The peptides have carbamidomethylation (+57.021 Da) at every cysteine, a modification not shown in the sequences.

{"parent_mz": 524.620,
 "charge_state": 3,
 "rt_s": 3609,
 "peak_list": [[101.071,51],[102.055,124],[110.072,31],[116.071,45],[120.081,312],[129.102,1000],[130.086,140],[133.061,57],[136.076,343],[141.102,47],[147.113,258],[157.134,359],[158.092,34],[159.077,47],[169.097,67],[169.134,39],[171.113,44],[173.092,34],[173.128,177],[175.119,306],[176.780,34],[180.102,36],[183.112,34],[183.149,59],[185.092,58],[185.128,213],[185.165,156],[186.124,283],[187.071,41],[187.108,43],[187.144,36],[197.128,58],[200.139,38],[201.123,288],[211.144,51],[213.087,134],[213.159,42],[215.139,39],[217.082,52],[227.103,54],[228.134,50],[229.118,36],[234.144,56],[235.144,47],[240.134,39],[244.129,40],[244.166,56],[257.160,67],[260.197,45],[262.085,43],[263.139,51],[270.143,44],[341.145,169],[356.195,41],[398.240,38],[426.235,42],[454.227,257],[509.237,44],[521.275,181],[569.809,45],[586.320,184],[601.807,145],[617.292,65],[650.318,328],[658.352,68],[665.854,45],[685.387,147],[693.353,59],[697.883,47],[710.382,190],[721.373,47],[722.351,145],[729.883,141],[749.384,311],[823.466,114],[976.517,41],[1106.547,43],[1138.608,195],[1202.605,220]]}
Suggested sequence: IAGKPENIVENM[+15.9949]IK, very strong
Backbone bonds with an ion: 11 of 13 | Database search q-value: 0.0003
Peak assignments: 147.113 y_1, 260.197 y_2, 521.275 y_4, 650.318 y_5, 749.384 y_6, 976.517 y_8, 1202.605 y_10, 601.807 y_10++, 665.854 y_11++, 729.883 y_13++, 185.128 b_2, 710.382 b_7, 823.466 b_8, 129.102 y_1-H2O, 130.086 y_1-NH3, 586.320 y_5-CH4SO, 685.387 y_6-CH4SO, 1138.608 y_10-CH4SO, 569.809 y_10-CH4SO++, 697.883 y_13-CH4SO++, 721.373 y_13-NH3++, 693.353 b_7-NH3, 157.134 a_2, 257.160 int. AGK, 341.145 int. PEN, 454.227 int. PENI, 102.055 immonium E

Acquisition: The peptides come from proteins digested with trypsin. Acquired on Q Exactive HF.